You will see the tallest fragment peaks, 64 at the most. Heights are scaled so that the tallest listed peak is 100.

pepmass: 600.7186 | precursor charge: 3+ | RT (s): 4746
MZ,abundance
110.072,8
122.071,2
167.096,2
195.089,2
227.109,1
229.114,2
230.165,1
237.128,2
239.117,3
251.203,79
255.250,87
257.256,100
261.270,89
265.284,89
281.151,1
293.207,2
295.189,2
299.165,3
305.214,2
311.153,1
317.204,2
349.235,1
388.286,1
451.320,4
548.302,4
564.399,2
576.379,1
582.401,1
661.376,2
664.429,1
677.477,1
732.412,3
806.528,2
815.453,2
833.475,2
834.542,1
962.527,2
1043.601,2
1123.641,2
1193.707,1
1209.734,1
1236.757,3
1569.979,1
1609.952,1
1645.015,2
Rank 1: (tmtpro)-QEK(tmtpro)EIIK(tmtpro)
How sure: 0.50
Other contenders: (tmtpro)-K(tmtpro)QEELLK(tmtpro), 0.15
Measured neutral mass: 1799.134 Da
Annotated peaks for the first candidate: 305.214 [whole tag]; 451.320 [y_1]; 564.399 [y_2]; 677.477 [y_3]; 806.528 [y_4]; 1123.641 [b_4]; 1236.757 [b_5]

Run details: Species sampled: Cricetulus griseus. Recorded for this sample: run type: fraction series; strain: CHO-K1 GS; material: cells; extract: tryptic peptides, high pH reversed-phase fraction; fraction: fraction 3. Digestion of the proteins employed trypsin. Source instrument: timsTOF Pro.